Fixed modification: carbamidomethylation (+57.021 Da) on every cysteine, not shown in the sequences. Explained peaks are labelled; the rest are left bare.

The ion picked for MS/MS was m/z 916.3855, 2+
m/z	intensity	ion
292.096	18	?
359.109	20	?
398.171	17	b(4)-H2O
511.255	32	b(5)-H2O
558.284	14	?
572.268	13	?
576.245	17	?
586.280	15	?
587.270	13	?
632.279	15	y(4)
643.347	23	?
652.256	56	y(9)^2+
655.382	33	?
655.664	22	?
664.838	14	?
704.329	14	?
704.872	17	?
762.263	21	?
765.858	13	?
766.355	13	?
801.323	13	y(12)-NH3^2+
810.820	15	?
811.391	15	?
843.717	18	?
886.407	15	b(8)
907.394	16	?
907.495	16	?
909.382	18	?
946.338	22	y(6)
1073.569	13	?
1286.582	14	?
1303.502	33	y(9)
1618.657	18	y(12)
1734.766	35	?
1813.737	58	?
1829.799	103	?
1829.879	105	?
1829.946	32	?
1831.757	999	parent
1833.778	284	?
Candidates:
1. NVDSILEDY(+79.97)ANY(+79.97)KK | fairly high, 90%
Modifications: phosphorylation on Y9 and phosphorylation on Y12
Monoisotopic mass: 1830.7478 Da
Precursor mass error: +4.7 ppm
Intensity explained: 54%
Backbone bonds with an ion: 4 of 13
Protein's organism: Homo sapiens
Residues whose order the peaks leave open: N1-V2, D3-I5, L6-D8, Y9-A10, N11-K14

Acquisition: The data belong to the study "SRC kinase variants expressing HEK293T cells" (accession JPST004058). Taxonomy: Homo sapiens. Sample details: strain: HEK293T; material: cell lysate; extract: TiO2 phosphopeptide enrichment. For digestion, trypsin was used.